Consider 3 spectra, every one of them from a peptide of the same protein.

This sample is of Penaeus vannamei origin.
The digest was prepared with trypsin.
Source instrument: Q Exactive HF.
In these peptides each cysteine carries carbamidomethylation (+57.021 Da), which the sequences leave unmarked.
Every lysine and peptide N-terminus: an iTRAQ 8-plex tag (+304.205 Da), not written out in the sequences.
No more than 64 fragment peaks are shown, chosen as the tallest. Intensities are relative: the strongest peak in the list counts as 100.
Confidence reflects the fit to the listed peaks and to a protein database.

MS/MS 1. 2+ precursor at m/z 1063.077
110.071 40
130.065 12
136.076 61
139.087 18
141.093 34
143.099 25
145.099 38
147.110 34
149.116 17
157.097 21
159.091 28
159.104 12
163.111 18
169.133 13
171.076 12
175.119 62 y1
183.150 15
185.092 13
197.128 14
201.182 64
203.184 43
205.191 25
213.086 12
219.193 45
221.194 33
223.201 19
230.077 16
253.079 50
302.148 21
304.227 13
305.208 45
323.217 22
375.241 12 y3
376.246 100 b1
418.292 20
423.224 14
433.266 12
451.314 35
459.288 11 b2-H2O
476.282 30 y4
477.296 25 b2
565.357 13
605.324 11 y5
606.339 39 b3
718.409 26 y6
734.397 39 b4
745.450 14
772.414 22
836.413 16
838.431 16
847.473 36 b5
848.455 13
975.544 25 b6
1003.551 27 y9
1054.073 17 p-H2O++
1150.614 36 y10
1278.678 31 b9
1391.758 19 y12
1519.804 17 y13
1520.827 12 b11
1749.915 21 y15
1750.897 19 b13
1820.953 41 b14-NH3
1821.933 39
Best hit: ATEQLQFGVELETSLR
Posterior probability: 99%

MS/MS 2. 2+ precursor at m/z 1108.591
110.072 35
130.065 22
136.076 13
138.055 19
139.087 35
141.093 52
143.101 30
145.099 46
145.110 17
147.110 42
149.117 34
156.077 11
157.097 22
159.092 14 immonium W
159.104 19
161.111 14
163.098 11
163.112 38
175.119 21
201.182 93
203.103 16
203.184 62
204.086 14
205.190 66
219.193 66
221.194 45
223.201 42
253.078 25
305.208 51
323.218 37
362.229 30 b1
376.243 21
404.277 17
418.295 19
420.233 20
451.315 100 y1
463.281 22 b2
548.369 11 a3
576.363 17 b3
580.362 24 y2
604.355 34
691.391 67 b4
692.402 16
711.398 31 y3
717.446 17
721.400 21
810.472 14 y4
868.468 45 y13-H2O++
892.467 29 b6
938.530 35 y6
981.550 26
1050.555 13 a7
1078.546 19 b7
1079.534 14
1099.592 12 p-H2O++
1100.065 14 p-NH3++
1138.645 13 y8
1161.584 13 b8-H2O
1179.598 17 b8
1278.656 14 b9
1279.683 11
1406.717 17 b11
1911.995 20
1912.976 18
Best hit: GTLDSNWTVGAVMEK
Posterior probability: 99%

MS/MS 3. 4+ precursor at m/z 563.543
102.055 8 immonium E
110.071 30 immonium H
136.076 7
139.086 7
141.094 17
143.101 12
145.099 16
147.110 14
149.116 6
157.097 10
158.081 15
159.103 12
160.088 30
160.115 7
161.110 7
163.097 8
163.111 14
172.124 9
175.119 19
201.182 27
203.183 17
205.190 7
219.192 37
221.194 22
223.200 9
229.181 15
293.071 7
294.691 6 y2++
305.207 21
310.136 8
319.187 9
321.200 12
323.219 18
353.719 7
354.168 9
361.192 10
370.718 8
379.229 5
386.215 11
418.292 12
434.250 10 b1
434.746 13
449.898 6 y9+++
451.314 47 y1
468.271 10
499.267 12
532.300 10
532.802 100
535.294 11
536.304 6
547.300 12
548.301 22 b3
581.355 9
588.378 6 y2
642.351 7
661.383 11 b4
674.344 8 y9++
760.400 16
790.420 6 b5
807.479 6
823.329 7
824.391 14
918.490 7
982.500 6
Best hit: EGGIENPGTM(ox)EDIHK
Posterior probability: 98%

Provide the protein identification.
Uncharacterized protein (C7M84_024975, A0A423TZK3).

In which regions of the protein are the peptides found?
EGGIENPGTMEDIHK (58-72), ATEQLQFGVELETSLR (265-280), GTLDSNWTVGAVMEK (303-317).

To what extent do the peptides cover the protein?
13% coverage, from 46 of 348 residues.